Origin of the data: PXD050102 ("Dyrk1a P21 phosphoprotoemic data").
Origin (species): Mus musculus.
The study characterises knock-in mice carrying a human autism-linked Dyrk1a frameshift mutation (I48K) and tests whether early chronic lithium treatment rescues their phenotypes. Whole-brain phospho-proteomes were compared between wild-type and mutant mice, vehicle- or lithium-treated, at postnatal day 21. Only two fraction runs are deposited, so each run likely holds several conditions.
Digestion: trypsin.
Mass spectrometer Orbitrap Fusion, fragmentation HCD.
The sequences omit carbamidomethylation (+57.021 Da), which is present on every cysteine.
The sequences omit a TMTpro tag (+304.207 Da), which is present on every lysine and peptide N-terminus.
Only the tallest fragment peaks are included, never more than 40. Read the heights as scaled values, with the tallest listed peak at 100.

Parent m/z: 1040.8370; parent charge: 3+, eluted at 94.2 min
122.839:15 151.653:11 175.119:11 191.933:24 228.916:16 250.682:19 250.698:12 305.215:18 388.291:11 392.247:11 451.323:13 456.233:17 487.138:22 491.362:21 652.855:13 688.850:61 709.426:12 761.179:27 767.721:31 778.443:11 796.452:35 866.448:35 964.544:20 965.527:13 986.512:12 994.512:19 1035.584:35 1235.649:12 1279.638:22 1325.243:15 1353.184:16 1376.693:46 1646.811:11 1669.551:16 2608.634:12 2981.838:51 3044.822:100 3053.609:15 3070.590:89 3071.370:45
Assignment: SFLGSPAAMS(ph)PADQPPSTQPLAEGSHR
Reliability: high
Modified residues: phosphorylation on S10
Molecular formula: C125[13C]7H208N35[15N]2O46PS
Precursor mass error: +5.9 ppm
Share of listed intensity explained: 38%
Backbone bonds with an ion: 11 of 26
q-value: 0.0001
Source protein: Calmodulin-regulated spectrin-associated protein 1 (Camsap1, A2AHC3)
Protein positions: 370-396
Species: Mus musculus
Neutral mass: 3119.489 Da
Fragment ions: y1 175.119, whole tag 305.215, b1 392.247, y4 456.233, y13++ 688.850, b4 709.426, b5-H2O 778.443, b5 796.452, y8 866.448, b7 964.544, y9 994.512, b8 1035.584, b10-H3PO4 1235.649, y12 1279.638, y13 1376.693, b14-H3PO4 1646.811